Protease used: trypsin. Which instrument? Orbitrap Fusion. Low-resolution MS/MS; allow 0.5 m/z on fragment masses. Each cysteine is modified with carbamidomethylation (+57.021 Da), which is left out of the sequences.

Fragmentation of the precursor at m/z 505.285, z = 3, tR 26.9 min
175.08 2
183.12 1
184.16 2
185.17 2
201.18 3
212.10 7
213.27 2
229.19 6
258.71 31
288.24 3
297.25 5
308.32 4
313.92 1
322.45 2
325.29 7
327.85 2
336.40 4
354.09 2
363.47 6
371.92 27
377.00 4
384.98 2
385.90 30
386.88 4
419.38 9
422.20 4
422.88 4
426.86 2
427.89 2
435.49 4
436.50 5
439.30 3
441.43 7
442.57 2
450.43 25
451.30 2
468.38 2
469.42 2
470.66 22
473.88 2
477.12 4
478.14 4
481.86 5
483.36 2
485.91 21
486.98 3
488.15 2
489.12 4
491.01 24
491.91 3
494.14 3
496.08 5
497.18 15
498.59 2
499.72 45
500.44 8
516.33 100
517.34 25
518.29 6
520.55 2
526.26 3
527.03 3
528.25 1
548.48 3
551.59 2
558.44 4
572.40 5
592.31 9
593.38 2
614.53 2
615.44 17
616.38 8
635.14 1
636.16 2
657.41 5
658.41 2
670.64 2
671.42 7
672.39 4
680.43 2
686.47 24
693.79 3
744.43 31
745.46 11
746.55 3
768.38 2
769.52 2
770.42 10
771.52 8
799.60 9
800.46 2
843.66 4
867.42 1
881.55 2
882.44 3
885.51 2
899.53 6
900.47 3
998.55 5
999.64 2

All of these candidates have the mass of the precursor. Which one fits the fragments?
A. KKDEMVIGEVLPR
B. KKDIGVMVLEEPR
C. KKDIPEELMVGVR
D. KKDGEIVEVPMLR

KKDGEIVEVPMLR, candidate D.

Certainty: 99%
Interpreted peaks: y2 288.24; y3 419.38; y4 516.33; y4(2+) 258.71; y5 615.44; y6 744.43; b5 558.44; b6 671.42; b7 770.42; b7(2+) 385.90; b8 899.53; b8(2+) 450.43; b9 998.55; b10(2+) 548.48; b8-H2O 881.55; b9-H2O(2+) 491.01; a2 229.19; y4 M+1 517.34; y5 M+1 616.38; b6 M+1 672.39; y6 M+1 745.46; b8 M+1 900.47; b9 M+1 999.64